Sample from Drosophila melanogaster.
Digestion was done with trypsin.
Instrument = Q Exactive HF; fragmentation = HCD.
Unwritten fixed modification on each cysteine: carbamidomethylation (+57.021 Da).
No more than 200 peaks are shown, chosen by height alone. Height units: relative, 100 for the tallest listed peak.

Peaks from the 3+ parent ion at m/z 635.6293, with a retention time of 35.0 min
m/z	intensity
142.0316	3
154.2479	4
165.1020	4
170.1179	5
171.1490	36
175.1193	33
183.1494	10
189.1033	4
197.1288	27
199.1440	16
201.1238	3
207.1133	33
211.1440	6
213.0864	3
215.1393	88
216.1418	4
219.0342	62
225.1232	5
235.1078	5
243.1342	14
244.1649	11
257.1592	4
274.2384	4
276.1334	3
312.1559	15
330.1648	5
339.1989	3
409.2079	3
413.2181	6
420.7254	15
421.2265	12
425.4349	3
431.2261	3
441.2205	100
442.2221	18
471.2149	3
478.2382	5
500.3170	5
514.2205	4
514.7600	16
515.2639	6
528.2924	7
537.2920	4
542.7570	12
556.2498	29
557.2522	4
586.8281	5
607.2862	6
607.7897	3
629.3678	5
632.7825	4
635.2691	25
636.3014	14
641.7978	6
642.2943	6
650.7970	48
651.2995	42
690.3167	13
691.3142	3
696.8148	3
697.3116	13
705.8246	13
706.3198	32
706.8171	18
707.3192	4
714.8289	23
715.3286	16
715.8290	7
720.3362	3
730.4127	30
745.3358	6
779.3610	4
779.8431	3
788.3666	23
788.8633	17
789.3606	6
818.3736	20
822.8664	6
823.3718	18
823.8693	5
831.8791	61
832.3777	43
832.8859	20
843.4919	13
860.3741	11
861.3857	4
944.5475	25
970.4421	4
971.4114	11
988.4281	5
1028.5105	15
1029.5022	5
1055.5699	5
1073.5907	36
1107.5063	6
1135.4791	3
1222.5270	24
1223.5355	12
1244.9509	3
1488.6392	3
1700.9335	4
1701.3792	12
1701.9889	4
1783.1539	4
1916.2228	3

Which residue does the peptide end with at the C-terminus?
It is arginine (R).

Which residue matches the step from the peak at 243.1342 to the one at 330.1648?
The gap comes to 87.0306. The residue that fits is serine (S), residue mass 87.0320.

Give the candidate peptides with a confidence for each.
ELSFQSEEDRKN(deam)HER (very high)

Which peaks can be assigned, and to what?
- y1, 175.1193
- y3, 441.2205
- y4, 556.2498
- y6²⁺, 420.7254
- y7²⁺, 478.2382
- y8²⁺, 542.7570
- y9²⁺, 607.2862
- y10²⁺, 650.7970
- y11²⁺, 714.8289
- y12²⁺, 788.3666
- y13²⁺, 831.8791
- b2, 243.1342
- b3, 330.1648
- y10-H2O²⁺, 641.7978
- y11-H2O²⁺, 705.8246
- y11-NH3²⁺, 706.3198
- y12-H2O²⁺, 779.3610
- y12-NH3²⁺, 779.8431
- y13-H2O²⁺, 822.8664
- y13-NH3²⁺, 823.3718
- b2-H2O, 225.1232
- b3-H2O, 312.1559
- a2, 215.1393
- int LS, 201.1238
- int SF-CO, 207.1133
- int SF, 235.1078
- int FQ, 276.1334
- int RKN(deam)H, 537.2920
- a2 13C, 216.1418
- y6²⁺ 13C, 421.2265
- y3 13C, 442.2221
- y4 13C, 557.2522
- y9²⁺ 13C, 607.7897
- y10-H2O²⁺ 13C, 642.2943
- y10²⁺ 13C, 651.2995
- y11-NH3²⁺ 13C, 706.8171
- y11-NH3²⁺ 13C2, 707.3192
- y11²⁺ 13C, 715.3286
- y11²⁺ 13C2, 715.8290
- y12²⁺ 13C, 788.8633
- y12²⁺ 13C2, 789.3606
- y13-NH3²⁺ 13C, 823.8693
- y13²⁺ 13C, 832.3777
- y13²⁺ 13C2, 832.8859

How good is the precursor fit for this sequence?
The calculated m/z comes out at 635.6293, for an error of 0.0 ppm.